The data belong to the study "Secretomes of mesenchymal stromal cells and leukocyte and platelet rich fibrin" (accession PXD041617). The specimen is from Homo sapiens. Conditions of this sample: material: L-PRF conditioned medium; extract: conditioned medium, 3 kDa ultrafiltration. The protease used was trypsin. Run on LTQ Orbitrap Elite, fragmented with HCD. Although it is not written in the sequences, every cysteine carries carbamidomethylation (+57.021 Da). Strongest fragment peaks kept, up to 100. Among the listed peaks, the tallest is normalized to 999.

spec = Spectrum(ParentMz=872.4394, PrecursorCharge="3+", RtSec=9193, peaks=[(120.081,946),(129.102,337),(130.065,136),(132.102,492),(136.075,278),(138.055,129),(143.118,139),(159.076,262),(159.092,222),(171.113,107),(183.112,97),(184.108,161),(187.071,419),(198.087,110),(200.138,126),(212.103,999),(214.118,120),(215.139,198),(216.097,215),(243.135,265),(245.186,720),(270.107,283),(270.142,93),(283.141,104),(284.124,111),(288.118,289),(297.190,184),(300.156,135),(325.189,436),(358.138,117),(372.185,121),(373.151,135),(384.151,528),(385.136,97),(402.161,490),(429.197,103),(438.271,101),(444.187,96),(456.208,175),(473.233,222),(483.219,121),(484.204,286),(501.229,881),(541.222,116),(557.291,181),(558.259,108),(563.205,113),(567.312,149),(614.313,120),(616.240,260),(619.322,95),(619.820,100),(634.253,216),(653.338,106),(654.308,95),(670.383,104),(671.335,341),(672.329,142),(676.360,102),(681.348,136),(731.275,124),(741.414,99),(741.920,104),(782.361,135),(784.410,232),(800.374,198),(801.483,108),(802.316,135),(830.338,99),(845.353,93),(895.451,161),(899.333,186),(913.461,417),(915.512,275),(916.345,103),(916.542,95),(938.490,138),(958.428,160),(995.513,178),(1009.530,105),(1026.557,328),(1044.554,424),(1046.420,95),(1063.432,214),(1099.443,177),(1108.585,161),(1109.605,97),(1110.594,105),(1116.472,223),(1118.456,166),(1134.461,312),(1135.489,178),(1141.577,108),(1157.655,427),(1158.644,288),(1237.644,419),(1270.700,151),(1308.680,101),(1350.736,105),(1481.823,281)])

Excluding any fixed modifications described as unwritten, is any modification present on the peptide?
No, there is none to report.

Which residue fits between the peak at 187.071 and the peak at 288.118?
Measured gap 101.047 versus residue mass 101.048: a match to threonine (T).

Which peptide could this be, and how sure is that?
DATNVGDEGGFAPNILENKEGLELL
Posterior probability: 90%

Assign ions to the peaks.
120.081 = imm(F), 132.102 = y1, 143.118 = GL-CO internal, 159.076 = a2, 171.113 = GL internal, 184.108 = PN-CO internal, 187.071 = b2, 198.087 = TN-H2O internal, 212.103 = PN internal, 214.118 = NV internal, 215.139 = LE-CO internal, 216.097 = TN internal, 243.135 = LE internal, 245.186 = y2, 270.107 = b3-H2O, 283.141 = APN internal, 288.118 = b3, 300.156 = EGL internal, 325.189 = PNI internal, 372.185 = ENK internal, 384.151 = b4-H2O, 385.136 = b4-NH3, 402.161 = b4, 429.197 = EGLE internal, 438.271 = PNIL internal, 473.233 = a5, 483.219 = b5-H2O, 484.204 = b5-NH3, 501.229 = b5, 541.222 = b6-NH3, 567.312 = PNILE internal, 741.414 = y13++, 741.920 = y13++ 13C, 802.316 = b8, 899.333 = b10-NH3, 915.512 = y8, 1044.554 = y9, 1063.432 = b11, 1134.461 = b12, 1481.823 = y13

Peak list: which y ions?
y1, y2, y8, y9 and y13.

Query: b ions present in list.
b2, b3, b4, b5, b8, b11 and b12.

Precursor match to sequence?
+7.7 ppm, based on a calculated m/z of 872.4327.

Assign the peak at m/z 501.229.
The signal at m/z 501.229 is annotated b5: the first 5 residues (DATNV), charge 1+.